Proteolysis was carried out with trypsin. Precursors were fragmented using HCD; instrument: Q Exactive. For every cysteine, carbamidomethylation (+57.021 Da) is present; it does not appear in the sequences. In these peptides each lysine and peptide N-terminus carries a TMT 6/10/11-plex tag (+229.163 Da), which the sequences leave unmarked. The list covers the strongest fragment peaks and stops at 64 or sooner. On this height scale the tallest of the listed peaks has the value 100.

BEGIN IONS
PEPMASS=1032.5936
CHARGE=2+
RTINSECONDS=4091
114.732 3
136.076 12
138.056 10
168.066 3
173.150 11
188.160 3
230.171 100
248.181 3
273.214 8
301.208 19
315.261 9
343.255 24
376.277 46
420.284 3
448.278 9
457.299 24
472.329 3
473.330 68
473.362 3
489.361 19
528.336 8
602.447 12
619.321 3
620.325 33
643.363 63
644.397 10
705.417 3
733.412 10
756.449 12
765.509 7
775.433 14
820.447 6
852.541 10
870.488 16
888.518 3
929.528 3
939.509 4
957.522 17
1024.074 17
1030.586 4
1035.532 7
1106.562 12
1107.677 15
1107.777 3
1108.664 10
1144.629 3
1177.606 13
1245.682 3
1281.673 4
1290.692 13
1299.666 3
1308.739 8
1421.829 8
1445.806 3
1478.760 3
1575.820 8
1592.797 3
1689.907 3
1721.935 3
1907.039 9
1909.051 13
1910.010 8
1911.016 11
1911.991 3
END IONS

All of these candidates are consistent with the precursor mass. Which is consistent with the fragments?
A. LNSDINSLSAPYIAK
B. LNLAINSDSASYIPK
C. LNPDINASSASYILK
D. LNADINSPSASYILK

The answer is D. Tally of matched b and y ions: 4 for A, 6 for B, 10 for C and 17 for D.

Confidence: 0.99
Assigned peaks:
- y1, 376.277
- y2, 489.361
- y3, 602.447
- y4, 765.509
- y5, 852.541
- y10, 1308.739
- y11, 1421.829
- y14, 1721.935
- b1, 343.255
- b2, 457.299
- b3, 528.336
- b4, 643.363
- b5, 756.449
- b6, 870.488
- b7, 957.522
- b11, 1299.666
- b13, 1575.820
- b7-H2O, 939.509
- b11-H2O, 1281.673
- a1, 315.261
- a7, 929.528
- precursor-NH3++, 1024.074
- imm. Y, 136.076
- whole tag, 230.171
Another precursor seems to contribute: AFGDLSTNAAIMGNPK, 2+, precursor 1033.06. Ions: b2 448.278, y2 473.330, b4 620.325, y4 644.397, b5 733.412, y5 775.433, b6 820.447, y6 888.518, b8 1035.532, b10 1177.606, y10 1245.682, b11 1290.692, y12 1445.806, b13 1478.760, b14 1592.797